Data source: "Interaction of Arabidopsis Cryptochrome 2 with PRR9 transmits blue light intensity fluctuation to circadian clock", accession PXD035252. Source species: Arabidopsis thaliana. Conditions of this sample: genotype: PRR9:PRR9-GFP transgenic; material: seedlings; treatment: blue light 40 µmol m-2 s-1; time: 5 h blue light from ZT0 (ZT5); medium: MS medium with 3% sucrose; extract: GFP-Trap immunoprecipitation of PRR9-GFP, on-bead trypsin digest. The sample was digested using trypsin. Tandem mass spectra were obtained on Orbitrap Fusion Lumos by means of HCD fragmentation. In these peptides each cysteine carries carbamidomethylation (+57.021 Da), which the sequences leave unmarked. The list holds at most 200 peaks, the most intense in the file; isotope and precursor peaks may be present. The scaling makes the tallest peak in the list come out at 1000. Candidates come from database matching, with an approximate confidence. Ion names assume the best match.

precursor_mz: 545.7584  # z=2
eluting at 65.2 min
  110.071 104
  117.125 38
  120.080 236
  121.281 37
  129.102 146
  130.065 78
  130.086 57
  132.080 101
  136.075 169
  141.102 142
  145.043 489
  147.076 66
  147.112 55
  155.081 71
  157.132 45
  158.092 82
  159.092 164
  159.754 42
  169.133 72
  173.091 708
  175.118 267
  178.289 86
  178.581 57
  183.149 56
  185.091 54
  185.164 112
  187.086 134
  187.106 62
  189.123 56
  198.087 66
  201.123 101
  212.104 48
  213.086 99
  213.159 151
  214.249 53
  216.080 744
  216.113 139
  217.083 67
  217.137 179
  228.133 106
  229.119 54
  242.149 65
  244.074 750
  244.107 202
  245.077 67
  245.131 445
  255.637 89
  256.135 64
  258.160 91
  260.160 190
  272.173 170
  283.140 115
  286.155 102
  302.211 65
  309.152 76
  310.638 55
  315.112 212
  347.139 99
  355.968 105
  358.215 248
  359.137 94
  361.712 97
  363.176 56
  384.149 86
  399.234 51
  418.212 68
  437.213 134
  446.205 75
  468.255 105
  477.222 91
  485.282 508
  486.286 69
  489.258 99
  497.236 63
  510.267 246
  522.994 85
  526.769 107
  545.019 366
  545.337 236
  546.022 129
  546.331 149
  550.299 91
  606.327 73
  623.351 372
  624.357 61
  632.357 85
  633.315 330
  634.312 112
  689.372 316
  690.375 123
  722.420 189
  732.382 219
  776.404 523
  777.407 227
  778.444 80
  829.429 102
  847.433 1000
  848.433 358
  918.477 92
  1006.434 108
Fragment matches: y1 at 175.118, y3 at 363.176, y4 at 477.222, y6 at 633.315, y7 at 732.382, b2 at 244.107, b3 at 359.137, y1-17 at 158.092, a2 at 216.113, immonium W at 159.092
Sequence: GWDVGVNGMR, good
PTMs: none | Chemical formula: C46H71N15O14S | Calculated mass: 1089.5026 Da | Bond coverage: 6 of 9 | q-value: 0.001 | Precursor neutral mass: 1089.502 Da | Stretches of unproven order: G1-W2, G5-V6, G8-M9